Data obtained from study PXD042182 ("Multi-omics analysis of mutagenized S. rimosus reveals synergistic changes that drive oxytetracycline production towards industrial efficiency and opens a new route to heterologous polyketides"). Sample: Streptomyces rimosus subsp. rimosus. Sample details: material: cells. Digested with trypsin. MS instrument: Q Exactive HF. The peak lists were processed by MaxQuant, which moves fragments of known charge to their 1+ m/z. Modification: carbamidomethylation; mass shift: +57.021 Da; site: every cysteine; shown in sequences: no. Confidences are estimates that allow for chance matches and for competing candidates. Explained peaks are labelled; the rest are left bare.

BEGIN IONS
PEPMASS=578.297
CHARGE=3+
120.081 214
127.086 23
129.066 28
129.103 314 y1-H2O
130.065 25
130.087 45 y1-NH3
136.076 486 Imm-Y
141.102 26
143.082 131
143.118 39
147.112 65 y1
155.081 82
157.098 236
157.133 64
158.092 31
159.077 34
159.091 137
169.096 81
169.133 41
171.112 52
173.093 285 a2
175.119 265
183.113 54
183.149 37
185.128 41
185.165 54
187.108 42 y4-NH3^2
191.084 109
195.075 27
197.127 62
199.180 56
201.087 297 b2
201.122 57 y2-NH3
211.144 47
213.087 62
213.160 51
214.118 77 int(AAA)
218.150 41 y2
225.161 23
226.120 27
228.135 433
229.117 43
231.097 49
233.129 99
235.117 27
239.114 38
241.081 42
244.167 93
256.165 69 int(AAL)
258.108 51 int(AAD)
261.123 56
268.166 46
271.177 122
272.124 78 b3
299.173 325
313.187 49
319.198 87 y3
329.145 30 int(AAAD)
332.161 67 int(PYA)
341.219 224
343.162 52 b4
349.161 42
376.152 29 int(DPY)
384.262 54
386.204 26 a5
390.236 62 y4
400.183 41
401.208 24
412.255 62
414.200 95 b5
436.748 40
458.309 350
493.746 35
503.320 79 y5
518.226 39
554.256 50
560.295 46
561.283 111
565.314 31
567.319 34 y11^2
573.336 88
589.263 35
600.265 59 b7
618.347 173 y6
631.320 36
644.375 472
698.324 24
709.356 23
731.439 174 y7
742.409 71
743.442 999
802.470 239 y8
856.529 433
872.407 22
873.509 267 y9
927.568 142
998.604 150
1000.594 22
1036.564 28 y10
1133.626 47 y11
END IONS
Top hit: AEAAAADPYAALDLATAK (99%)
Modifications: none; Calculated mass: 1731.8679 Da; Intensity explained: 32%; Backbone bonds with an ion: 15 of 17; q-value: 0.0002; Taxon: Streptomyces rimosus; Measured neutral mass: 1731.869 Da; Order not fixed by the main ion series: A1-E2, A6-D7